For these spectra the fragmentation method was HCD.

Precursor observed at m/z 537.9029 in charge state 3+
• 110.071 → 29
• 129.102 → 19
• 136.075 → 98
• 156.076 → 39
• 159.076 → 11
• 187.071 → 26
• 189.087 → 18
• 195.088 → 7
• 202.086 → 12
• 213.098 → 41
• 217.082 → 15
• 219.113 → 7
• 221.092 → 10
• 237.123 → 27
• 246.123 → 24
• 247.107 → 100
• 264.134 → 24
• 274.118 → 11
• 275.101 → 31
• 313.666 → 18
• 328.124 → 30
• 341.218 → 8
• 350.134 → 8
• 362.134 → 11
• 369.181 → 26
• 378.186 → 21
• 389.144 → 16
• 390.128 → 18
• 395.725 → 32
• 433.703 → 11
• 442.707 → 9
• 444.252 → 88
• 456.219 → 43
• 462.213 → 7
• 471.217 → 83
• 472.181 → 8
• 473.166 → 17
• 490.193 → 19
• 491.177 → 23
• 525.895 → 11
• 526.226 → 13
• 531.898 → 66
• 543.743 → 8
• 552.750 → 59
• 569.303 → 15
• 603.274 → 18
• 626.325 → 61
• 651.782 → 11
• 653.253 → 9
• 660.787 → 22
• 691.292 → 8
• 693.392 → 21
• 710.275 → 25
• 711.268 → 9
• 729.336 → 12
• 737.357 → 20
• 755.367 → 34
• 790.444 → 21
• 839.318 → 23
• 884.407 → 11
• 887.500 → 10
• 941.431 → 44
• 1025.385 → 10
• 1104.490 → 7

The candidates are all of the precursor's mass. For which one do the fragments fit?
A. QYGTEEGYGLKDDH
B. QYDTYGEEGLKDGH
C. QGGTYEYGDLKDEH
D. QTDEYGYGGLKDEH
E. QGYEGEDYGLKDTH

Best fit: B

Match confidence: 99%
Ions assigned: 110.071 = immonium H | 136.075 = immonium Y | 156.076 = y1 | 159.076 = internal-GE-CO | 187.071 = internal-GE | 189.087 = internal-DT-CO | 195.088 = y2-H2O | 213.098 = y2 | 217.082 = internal-DT | 221.092 = internal-YG | 264.134 = a2 | 274.118 = b2-H2O | 275.101 = b2-NH3 | 313.666 = y6^2 | 328.124 = y3 | 350.134 = internal-YGE | 369.181 = y7-H2O^2 | 378.186 = y7^2 | 389.144 = b3-H2O | 390.128 = b3-NH3 | 433.703 = y8-H2O^2 | 442.707 = y8^2 | 456.219 = y4 | 462.213 = y9-H2O^2 | 471.217 = y9^2 | 490.193 = b4-H2O | 491.177 = b4-NH3 | 531.898 = parent-H2O^3 | 543.743 = y10-H2O^2 | 552.750 = y10^2 | 569.303 = y5 | 603.274 = y11^2 | 626.325 = y6 | 651.782 = y12-H2O^2 | 653.253 = b5-H2O | 660.787 = y12^2 | 691.292 = b12-H2O^2 | 710.275 = b6-H2O | 737.357 = y7-H2O | 755.367 = y7 | 839.318 = b7-H2O | 884.407 = y8 | 941.431 = y9 | 1025.385 = b9-H2O | 1104.490 = y10